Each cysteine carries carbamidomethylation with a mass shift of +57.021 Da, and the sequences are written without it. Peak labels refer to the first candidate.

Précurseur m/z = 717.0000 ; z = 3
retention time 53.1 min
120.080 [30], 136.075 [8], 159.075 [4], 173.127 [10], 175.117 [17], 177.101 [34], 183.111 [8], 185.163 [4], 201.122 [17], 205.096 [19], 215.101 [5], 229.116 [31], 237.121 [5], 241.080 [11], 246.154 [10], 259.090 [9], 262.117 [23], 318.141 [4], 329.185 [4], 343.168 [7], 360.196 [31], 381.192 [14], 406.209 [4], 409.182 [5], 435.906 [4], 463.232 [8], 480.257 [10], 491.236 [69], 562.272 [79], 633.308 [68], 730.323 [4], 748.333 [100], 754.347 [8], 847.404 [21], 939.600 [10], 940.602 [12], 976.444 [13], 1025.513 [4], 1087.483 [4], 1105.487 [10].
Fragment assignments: 175.117 (y1), 246.154 (y2), 360.196 (y3), 491.236 (y4), 562.272 (y5), 633.308 (y6), 748.333 (y7), 847.404 (y8), 976.444 (y9), 1105.487 (y10), 205.096 (b2), 262.117 (b3), 409.182 (b4), 343.168 (y3-NH3), 730.323 (y7-H2O), 1087.483 (y10-H2O), 754.347 (b7-H2O), 177.101 (a2), 381.192 (a4), 173.127 (internal-VT-CO), 183.111 (internal-VT-H2O), 201.122 (internal-VT), 215.101 (internal-VD), 229.116 (internal-VE), 241.080 (internal-EE-H2O), 259.090 (internal-EE), 120.080 (immonium F), 136.075 (immonium Y)
Plausible peptides:
- GFGFVTYATVEEVDAAMNAR at M+1 [90%]
Mods: none
Theoretical neutral mass: 2146.9994 Da
Bonds covered: 13 of 19
Observed mass: 2147.978 Da (M+1 peak)

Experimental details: The origin of the sample is Homo sapiens. Protease used: trypsin. Acquired with HCD fragmentation.